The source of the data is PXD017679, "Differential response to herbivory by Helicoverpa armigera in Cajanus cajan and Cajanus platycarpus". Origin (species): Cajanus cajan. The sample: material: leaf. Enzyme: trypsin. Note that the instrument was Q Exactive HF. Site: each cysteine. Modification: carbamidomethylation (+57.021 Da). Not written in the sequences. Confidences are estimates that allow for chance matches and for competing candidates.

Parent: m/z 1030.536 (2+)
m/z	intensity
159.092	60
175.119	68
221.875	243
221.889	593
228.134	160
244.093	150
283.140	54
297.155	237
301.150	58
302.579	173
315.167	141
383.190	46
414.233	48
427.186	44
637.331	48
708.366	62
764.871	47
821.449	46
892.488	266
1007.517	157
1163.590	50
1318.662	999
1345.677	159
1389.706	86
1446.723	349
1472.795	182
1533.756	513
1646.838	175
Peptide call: INSVLSGAPVDDALAYGLER
P(correct): 0.99
Chemical formula: C90H146N24O31 | Explained intensity: 68% | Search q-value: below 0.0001 | Observed mass: 2059.057 Da | Residues whose order the peaks leave open: I1-N2, P9-D11, Y16-E19
Ions assigned: y12 1318.662; y15 1533.756; y14 1446.723; y8 892.488; b3-H2O 297.155; y16 1646.838; b2 228.134; y9 1007.517; b3 315.167; y13 1389.706; y1 175.119; y6 708.366; internal-NSV 301.150; internal-NSV-H2O 283.140; y5 637.331; b4 414.233; internal-APVD 383.190; y7 821.449; internal-PVDD 427.186